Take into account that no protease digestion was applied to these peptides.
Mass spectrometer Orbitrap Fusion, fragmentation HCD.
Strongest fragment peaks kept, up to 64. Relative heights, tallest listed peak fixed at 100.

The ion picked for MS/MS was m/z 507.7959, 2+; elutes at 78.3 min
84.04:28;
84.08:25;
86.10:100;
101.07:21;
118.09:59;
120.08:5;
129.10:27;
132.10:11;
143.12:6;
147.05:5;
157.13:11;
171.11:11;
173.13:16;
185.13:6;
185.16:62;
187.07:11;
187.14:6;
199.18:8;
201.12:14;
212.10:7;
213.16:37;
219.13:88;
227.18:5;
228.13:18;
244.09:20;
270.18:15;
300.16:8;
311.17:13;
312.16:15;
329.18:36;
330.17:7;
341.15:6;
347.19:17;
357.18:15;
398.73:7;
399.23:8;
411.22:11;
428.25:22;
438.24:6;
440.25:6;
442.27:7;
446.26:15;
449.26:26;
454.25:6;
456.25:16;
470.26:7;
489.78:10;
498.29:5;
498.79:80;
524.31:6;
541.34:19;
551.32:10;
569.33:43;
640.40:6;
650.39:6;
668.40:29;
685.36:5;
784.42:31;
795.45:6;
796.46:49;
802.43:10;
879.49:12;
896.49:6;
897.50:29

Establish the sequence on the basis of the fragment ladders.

The neutral mass is 1013.577 Da for the 2+ precursor at m/z 507.7959.

y-ion ladder, read starting at the C-terminus, from H2O plus a proton (19.018):
y1 118.09: +99.07 = V
y2 219.13: +101.04 = T
y3 347.19: +128.06 = Q
y4 446.26: +99.07 = V
y(n) 802.43: +356.17 = a stretch that the mass alone does not identify
Step from the last y ion to MH+: 212.15 = maybe L/I + V; order not shown

b series, read from the N-terminus, beginning at a proton (1.007):
b2 213.16: +212.15 = maybe L/I + V; order not shown
b3 270.18: +57.02 = G
b4 399.23: +129.05 = E
b5 456.25: +57.02 = G
b6 569.33: +113.08 = L/I
b7 668.40: +99.07 = V
b8 796.46: +128.06 = Q
b9 897.50: +101.04 = T
Difference between MH+ less water and the last b ion: 99.07 = V

What the steps support is [212.15]GEGLVQTV; they leave the rest open. L = Leu or Ile.

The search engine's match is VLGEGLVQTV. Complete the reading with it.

The gap of 212.15 is VL, calculated 212.152.
Calculated mass 1013.576 Da; observed 1013.577 Da.

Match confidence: very strong
Fragment matches:
mz,ion
118.09,y1+
219.13,y2+
347.19,y3+
446.26,y4+
802.43,y8+
213.16,b2+
270.18,b3+
399.23,b4+
456.25,b5+
569.33,b6+
668.40,b7+
796.46,b8+
897.50,b9+
201.12,y2-H2O+
329.18,y3-H2O+
330.17,y3-NH3+
428.25,y4-H2O+
541.34,y5-H2O+
784.42,y8-H2O+
438.24,b5-H2O+
551.32,b6-H2O+
650.39,b7-H2O+
879.49,b9-H2O+
185.16,a2+
640.40,a7+
498.79,prec-H2O++
143.12,int. LG-CO
171.11,int. LG
187.07,int. GE
228.13,int. VQ
244.09,int. GEG
300.16,int. LGE
357.18,int. LGEG
442.27,int. LVQT
84.04,imm(E-H2O)
86.10,imm(L/I)
101.07,imm(Q)